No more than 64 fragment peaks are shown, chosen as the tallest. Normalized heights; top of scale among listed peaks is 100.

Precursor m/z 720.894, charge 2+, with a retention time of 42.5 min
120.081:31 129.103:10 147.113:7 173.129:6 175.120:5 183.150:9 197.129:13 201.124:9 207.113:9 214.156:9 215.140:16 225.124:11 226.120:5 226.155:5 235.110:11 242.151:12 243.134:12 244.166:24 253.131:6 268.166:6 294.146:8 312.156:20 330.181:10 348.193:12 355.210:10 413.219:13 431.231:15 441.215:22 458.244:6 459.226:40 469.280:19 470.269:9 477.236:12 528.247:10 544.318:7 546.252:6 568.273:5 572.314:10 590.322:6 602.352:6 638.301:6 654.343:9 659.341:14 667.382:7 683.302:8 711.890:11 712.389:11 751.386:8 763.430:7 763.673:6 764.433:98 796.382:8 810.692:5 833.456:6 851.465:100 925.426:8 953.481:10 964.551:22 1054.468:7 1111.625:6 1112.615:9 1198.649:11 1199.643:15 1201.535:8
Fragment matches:
* 147.113 = y1
* 244.166 = y2
* 469.280 = y4
* 667.382 = y6
* 764.433 = y7
* 851.465 = y8
* 964.551 = y9
* 1111.625 = y10
* 1198.649 = y11
* 243.134 = b2
* 477.236 = b4
* 590.322 = b5
* 129.103 = y1-H2O
* 226.155 = y2-H2O
* 833.456 = y8-H2O
* 225.124 = b2-H2O
* 312.156 = b3-H2O
* 459.226 = b4-H2O
* 572.314 = b5-H2O
* 659.341 = b6-H2O
* 215.140 = a2
* 711.890 = precursor-H2O++
* 173.129 = int. LS-CO
* 201.124 = int. LS
* 207.113 = int. SF-CO
* 226.120 = int. PQ
* 235.110 = int. SF
* 330.181 = int. LSF-H2O
* 348.193 = int. LSF
* 120.081 = F immonium
* 712.389 = precursor-H2O++ isotope
* 1199.643 = y11 isotope
Peptide candidates: {"Q(+0.98)LSFISPPTPQPK": 0.99}
Mods: deamidation on Q1
Theoretical neutral mass: 1439.7660 Da
Explained intensity: 68%
Taxon: Homo sapiens
Observed mass: 1439.773 Da
Residues whose order the peaks leave open: Q1-L2, P8-T9, P10-Q11

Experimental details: The biological source of the sample is Homo sapiens. Protease used: trypsin. Fragment ions were generated by HCD.